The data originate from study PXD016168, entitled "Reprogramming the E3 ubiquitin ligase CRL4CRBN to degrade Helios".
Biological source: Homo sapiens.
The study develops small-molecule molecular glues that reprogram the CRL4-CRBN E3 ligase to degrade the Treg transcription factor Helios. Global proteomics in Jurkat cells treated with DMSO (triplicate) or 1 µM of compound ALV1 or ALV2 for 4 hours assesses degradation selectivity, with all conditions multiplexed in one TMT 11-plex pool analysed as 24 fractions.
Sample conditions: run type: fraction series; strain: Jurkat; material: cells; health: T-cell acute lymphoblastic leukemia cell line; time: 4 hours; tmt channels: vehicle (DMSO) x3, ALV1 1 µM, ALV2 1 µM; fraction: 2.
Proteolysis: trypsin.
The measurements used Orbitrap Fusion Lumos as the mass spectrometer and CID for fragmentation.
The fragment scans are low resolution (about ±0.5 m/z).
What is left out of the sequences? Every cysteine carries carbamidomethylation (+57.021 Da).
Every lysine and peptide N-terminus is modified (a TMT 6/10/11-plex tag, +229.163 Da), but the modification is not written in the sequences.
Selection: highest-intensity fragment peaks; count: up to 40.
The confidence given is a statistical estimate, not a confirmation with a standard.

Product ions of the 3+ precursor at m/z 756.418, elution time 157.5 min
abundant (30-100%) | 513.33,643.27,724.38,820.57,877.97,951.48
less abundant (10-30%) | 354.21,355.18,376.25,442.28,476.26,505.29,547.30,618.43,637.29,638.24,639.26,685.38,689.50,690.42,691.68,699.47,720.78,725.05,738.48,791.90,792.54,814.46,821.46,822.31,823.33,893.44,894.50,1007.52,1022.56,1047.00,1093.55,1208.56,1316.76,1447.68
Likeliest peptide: LVAPPLPAADAAHEFTVYR, 99%
Monoisotopic mass: 2266.2313 Da | Matched intensity: 60% | Bond coverage: 10 of 18 | Protein's organism: Homo sapiens | Measured neutral mass: 2266.232 Da | Peptide ends: one end was not made by the enzyme
Assigned peaks:
y5: 685.38
y6 +E: 814.46
y7 +H: 951.48
y7^2: 476.26
y8 +A: 1022.56
y9 +A: 1093.55
y9^2: 547.30
y10 +D: 1208.56
y13 +PAA: 1447.68
y13^2: 724.38
y16^2 +PPL: 877.97
b2 +LV: 442.28
b3 +A: 513.33
b6 +PPL: 820.57
b12: 1316.76
b14^2 +HE: 791.90
b18^2: 1047.00
b5-H2O: 689.50
b6 isotope: 821.46